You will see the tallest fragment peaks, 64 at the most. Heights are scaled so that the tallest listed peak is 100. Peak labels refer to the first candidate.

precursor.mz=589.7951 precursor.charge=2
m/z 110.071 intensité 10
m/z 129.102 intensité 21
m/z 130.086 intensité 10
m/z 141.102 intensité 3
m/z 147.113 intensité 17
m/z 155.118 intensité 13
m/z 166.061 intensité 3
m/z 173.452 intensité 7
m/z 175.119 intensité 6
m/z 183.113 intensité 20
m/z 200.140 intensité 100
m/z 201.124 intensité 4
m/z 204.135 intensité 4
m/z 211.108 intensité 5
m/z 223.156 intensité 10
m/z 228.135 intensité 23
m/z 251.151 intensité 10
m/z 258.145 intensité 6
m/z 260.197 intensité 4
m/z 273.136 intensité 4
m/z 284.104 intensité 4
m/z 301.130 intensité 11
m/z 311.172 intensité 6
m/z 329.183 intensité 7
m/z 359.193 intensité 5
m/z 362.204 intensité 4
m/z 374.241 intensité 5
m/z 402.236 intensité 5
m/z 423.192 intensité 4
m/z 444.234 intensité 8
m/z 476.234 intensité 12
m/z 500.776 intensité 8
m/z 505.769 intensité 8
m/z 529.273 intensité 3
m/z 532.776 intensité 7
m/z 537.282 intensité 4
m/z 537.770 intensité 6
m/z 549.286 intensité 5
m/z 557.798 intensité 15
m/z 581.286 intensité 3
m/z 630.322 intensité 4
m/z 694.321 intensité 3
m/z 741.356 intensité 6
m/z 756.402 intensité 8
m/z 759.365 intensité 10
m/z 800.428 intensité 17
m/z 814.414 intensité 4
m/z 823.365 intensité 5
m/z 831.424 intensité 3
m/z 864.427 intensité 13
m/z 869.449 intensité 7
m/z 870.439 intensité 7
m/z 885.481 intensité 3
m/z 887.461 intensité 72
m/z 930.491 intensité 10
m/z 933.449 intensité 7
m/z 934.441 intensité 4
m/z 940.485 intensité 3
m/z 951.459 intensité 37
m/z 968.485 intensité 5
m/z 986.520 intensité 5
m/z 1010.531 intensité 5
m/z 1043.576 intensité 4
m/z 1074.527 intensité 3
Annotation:
147.113: y1 +K
423.192: y3 +M(ox)E
694.321: y5 +RD
864.427: y7 +GI
951.459: y8 +S
476.234: y8²⁺
532.776: y9²⁺ +L
228.135: b2 +NL
756.402: b7
129.102: y1-H2O
130.086: y1-NH3
258.145: y2-H2O
359.193: y3-CH4SO
630.322: y5-CH4SO
800.428: y7-CH4SO
887.461: y8-CH4SO
933.449: y8-H2O
934.441: y8-NH3
444.234: y8-CH4SO²⁺
500.776: y9-CH4SO²⁺
211.108: b2-NH3
968.485: b9-CH4SO
200.140: a2
557.798: precursor-CH4SO²⁺
581.286: precursor-NH3²⁺
Peptide call: NLSGIRDM(ox)EK
Match probability: 0.99
Other contenders: -
PTMs: oxidation on M8; Molecular formula: C47H83N15O18S; Mass error: -0.4 ppm; Bond coverage: 6 of 9; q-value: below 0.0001; Protein: Small ribosomal subunit protein uS2 (rpsB, Q8RIH7); Protein positions: 148-157; Observed mass: 1177.576 Da; Order not shown by the fragments: G4-I5, R6-D7, M8-E9

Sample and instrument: Biological source: Fusobacterium nucleatum subsp. nucleatum ATCC 23726. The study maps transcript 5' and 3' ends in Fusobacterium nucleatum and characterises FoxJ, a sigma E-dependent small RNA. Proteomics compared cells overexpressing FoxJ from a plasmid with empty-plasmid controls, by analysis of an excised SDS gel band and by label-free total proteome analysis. The sample: strain: ATCC 23726; material: cells; genome: NZ_CP028109.1. The proteins had been digested by trypsin. Data were collected with HCD fragmentation on Orbitrap Fusion.